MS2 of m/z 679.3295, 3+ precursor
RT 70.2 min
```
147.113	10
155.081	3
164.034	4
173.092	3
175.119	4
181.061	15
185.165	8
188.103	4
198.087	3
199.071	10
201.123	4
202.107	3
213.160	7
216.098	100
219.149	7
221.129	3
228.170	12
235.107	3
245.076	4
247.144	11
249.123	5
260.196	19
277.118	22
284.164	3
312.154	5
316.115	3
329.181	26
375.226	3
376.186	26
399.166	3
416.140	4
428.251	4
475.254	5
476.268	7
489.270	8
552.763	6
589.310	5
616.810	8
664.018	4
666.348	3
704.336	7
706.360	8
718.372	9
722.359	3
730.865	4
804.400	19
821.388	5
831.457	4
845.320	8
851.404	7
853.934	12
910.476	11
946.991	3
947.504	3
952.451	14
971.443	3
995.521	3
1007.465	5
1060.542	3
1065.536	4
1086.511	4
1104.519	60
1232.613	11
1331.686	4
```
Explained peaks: y13^2 (804.400); y7 (952.451); y10-H2O (1232.613); y10-H2O^2 (616.810); y6 (851.404); y5 (704.336); y4 (589.310); y8 (1065.536); y1 (175.119); b3 (316.115); a2 (173.092); b9 (971.443)
Putative IDs:
1) EADLDKNNALTFDEWVR: good, 90%
Modified residues: none
Molecular formula: C89H134N24O31
Calculated mass: 2034.9647 Da
Precursor error: +1.0 ppm
Intensity explained: 15%
Bond coverage: 8 of 16
Source protein: Abortive infection protein (Esi_0148_0049, D8LFE3)
Measured neutral mass: 2034.967 Da
Order not shown by the fragments: E1-D3, D5-A9, E14-V16
Probably co-isolated: SQIVFEVKPWDTETDLK, charge 3, m/z 679.02; its peaks: y1 (147.113); b2 (216.098); y2 (260.196); b3 (329.181); y3 (375.226); b4 (428.251); y4 (476.268); y6 (706.360); y7 (821.388); y8 (1007.465); y9 (1104.519); y11 (1331.686)

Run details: The sample material stems from Ectocarpus siliculosus. Enzymatic digestion was performed using trypsin. The peptide ions were fragmented by HCD; the mass spectrometer was Q Exactive HF-X.